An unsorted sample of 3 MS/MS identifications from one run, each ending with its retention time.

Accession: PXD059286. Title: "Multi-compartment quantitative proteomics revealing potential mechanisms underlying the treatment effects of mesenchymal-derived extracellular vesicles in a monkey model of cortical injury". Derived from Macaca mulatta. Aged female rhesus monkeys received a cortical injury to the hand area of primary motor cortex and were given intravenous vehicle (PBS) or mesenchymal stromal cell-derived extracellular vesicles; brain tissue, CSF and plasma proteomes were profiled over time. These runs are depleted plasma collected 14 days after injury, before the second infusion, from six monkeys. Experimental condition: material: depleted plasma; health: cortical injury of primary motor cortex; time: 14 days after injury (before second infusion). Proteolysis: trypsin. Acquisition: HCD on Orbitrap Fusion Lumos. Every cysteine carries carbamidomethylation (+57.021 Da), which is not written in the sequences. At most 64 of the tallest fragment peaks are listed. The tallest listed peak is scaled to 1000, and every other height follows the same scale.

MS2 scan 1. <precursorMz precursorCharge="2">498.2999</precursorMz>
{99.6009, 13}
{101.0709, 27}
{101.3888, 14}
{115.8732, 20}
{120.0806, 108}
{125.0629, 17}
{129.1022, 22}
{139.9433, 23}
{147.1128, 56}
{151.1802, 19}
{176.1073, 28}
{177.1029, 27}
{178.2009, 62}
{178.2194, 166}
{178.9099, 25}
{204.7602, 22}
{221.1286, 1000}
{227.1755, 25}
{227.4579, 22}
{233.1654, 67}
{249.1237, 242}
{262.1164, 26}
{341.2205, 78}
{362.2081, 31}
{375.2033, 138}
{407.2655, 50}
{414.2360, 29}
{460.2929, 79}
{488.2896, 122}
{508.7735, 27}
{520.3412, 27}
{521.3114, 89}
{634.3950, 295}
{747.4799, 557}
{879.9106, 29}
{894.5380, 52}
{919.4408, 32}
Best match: TFILNFIK [99%]
What each peak is:
- immonium F, 120.0806
- y1-H2O, 129.1022
- y1, 147.1128
- a2, 221.1286
- internal IL, 227.1755
- b2, 249.1237
- internal ILN, 341.2205
- b3, 362.2081
- internal LNF, 375.2033
- y3, 407.2655
- internal FILN, 488.2896
- y4, 521.3114
- y5, 634.3950
- y6, 747.4799
- y7, 894.5380
RT (min): 124.5

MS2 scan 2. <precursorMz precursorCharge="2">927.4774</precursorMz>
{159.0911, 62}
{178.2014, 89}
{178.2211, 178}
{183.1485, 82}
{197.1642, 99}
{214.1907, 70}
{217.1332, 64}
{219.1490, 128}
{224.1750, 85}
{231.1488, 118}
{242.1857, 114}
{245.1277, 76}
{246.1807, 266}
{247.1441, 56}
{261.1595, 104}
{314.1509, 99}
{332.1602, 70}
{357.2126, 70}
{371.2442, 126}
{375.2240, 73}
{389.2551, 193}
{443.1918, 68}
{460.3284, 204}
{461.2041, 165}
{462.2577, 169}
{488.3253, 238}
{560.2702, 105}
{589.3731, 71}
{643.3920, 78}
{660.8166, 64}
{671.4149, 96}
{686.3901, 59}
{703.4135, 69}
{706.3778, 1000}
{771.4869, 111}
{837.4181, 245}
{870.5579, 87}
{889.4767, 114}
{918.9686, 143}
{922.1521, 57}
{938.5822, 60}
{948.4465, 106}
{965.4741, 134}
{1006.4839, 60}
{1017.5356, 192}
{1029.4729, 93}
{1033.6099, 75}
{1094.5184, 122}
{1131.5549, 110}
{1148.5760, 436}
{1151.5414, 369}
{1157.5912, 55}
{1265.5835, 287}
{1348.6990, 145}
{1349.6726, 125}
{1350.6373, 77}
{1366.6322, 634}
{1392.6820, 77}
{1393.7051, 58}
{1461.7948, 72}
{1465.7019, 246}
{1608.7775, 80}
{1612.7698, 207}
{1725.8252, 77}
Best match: KLFVTNGEQMPFSEVK [99%]
What each peak is:
- a2, 214.1907
- internal PF-CO, 217.1332
- internal FV-CO, 219.1490
- b2-H2O, 224.1750
- b2, 242.1857
- internal PF, 245.1277
- y2, 246.1807
- internal FV, 247.1441
- internal LF, 261.1595
- internal PFS-H2O, 314.1509
- internal PFS, 332.1602
- y3-H2O, 357.2126
- b3-H2O, 371.2442
- y3, 375.2240
- b3, 389.2551
- a4, 460.3284
- internal PFSE, 461.2041
- y4, 462.2577
- b4, 488.3253
- internal PFSEV, 560.2702
- b5, 589.3731
- b6-NH3, 686.3901
- b6, 703.4135
- y6, 706.3778
- y7, 837.4181
- b8, 889.4767
- precursor-NH3++, 918.9686
- y8-NH3, 948.4465
- y8, 965.4741
- b9, 1017.5356
- y9, 1094.5184
- b10-NH3, 1131.5549
- b10, 1148.5760
- y10, 1151.5414
- y11, 1265.5835
- y12, 1366.6322
- y13, 1465.7019
- b14, 1608.7775
- y14, 1612.7698
RT (min): 82.8

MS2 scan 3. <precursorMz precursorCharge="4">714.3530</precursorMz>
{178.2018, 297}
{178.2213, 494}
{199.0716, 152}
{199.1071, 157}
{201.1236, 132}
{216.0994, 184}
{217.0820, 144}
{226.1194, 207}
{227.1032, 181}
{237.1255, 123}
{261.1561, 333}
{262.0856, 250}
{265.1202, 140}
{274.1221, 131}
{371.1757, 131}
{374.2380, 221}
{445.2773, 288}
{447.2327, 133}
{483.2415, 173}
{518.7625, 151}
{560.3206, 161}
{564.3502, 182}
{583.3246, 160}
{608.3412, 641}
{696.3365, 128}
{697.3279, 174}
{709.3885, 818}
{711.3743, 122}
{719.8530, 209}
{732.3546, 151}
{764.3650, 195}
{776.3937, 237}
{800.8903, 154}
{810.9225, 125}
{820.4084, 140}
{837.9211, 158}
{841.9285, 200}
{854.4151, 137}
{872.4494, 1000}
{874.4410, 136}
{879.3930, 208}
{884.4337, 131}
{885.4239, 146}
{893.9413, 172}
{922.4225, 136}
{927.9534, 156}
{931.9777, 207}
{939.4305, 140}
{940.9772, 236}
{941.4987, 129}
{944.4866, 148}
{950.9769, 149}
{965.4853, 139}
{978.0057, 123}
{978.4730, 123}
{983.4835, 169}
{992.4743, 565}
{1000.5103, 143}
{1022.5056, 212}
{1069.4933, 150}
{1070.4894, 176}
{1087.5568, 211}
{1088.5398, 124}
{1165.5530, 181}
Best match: TCSKSSIDIKNGFISESQYTYALNK [99%]
What each peak is:
- internal SE-H2O, 199.0716
- internal SI, 201.1236
- internal SQ, 216.0994
- internal SE, 217.0820
- internal YT-CO, 237.1255
- y2, 261.1561
- b2, 262.0856
- internal YT, 265.1202
- y3, 374.2380
- y4, 445.2773
- internal KNGF, 447.2327
- y5, 608.3412
- y6, 709.3885
- b13++, 719.8530
- b7, 764.3650
- b14++, 776.3937
- y7, 872.4494
- b8, 879.3930
- b16++, 884.4337
- b17++, 927.9534
- y16++, 931.9777
- y8-NH3, 983.4835
- b9, 992.4743
- y8, 1000.5103
RT (min): 79.4